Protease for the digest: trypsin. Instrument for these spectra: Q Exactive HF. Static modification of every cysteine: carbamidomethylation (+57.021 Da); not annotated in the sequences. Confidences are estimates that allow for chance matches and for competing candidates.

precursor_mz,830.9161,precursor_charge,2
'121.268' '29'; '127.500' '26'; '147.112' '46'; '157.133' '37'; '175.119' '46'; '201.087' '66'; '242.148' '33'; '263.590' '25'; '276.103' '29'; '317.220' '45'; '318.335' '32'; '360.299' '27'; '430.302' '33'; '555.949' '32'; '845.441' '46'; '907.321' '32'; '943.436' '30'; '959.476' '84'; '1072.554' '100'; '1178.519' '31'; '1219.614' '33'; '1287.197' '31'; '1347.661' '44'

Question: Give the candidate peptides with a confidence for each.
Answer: EALQM[+15.9949]LNGDNELGIK, 99%

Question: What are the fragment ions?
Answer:
y1 147.11
b2 201.09
int. LQ 242.15
int. QM[+15.9949] 276.10
y3 317.22
y4 430.30
y8 845.44
y9 959.48
y10 1072.55
y11 1219.61
y12 1347.66